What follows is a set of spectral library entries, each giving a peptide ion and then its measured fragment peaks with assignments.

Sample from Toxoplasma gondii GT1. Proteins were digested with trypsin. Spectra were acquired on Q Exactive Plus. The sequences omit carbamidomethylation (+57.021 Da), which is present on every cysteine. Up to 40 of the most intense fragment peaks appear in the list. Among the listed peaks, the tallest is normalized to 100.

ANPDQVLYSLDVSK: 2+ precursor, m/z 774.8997
- (120.080 32)
- (129.102 27) = y1-H2O
- (136.075 32) = imm(Y)
- (141.065 8)
- (147.112 12) = y1
- (158.092 8) = a2
- (169.060 29) = b2-NH3
- (175.118 13)
- (185.091 11) = internal-PD-CO
- (185.164 9)
- (186.086 40) = b2
- (199.180 10)
- (213.087 42) = internal-PD
- (229.978 8)
- (230.111 10)
- (234.144 40) = y2
- (333.213 12) = y3
- (341.144 100) = internal-PDQ
- (412.219 12)
- (440.216 42) = internal-PDQV
- (448.237 19) = y4
- (518.285 7)
- (525.298 10)
- (553.296 13) = internal-PDQVL
- (561.325 8) = y5
- (619.299 7)
- (648.355 54) = y6
- (664.313 10)
- (682.357 25) = y12²⁺
- (730.373 39) = y13-H2O²⁺
- (811.418 76) = y7
- (843.458 7)
- (914.403 9)
- (924.502 98) = y8
- (944.504 9)
- (1023.569 37) = y9
- (1031.502 9)
- (1045.549 15)
- (1266.643 9) = y11
- (1363.694 11) = y12
How sure: 0.99

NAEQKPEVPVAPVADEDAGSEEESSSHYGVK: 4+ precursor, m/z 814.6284
- (227.102 15) = internal-PE
- (268.165 59) = internal-PVA
- (303.203 21) = y3
- (315.129 20) = b3
- (326.171 21) = internal-PEV
- (355.070 17)
- (383.191 27) = internal-PVAD
- (443.190 12) = b4
- (454.270 16)
- (466.268 25) = y4
- (483.259 12) = internal-EQKP
- (488.741 12) = b9-NH3²⁺
- (497.253 40) = b9²⁺
- (512.233 12) = internal-PVADE
- (582.309 12) = b11²⁺
- (603.325 12) = y5
- (627.260 21) = internal-PVADED
- (698.301 70) = y13²⁺
- (733.822 16) = y14²⁺
- (777.388 22) = y7
- (791.338 13) = y15²⁺
- (838.446 15)
- (855.851 12) = y16²⁺
- (864.419 36) = y8
- (896.448 70) = b8
- (913.372 17) = y17²⁺
- (948.888 53) = y18²⁺
- (993.465 26) = y9
- (998.430 13) = y19²⁺
- (1038.451 18)
- (1046.950 100) = y20²⁺
- (1082.469 28) = y21²⁺
- (1092.562 15) = b10
- (1122.507 28) = y10
- (1163.603 34) = b11
- (1164.622 18)
- (1251.542 17) = y11
- (1338.577 16) = y12
- (1395.600 36) = y13
- (1466.635 19) = y14
How sure: 0.99

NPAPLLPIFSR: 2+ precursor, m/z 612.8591
- (86.097 62) = imm(L/I)
- (101.070 4)
- (102.055 4)
- (110.071 13)
- (120.081 31) = imm(F)
- (129.102 16)
- (136.076 7)
- (141.102 4) = internal-PA-CO
- (147.112 4)
- (169.097 5) = internal-PA
- (175.119 5) = y1
- (184.108 5) = a2
- (195.076 21) = b2-NH3
- (199.180 7) = internal-LL-CO
- (211.143 7) = internal-PL
- (212.103 58) = b2
- (217.080 4)
- (224.103 7)
- (227.174 6) = internal-LL
- (233.164 5)
- (236.213 4)
- (249.160 3)
- (250.617 4)
- (264.139 4)
- (266.112 28) = b3-NH3
- (283.140 19) = b3
- (324.229 4) = internal-PLL
- (353.535 4)
- (363.168 5) = b4-NH3
- (390.195 4)
- (471.793 5) = y8²⁺
- (560.828 6)
- (619.356 43) = y5
- (732.435 7) = y6
- (754.596 4)
- (942.573 100) = y8
- (943.870 4)
- (1013.599 6) = y9
- (1047.525 4)
- (1255.673 4)
How sure: 0.99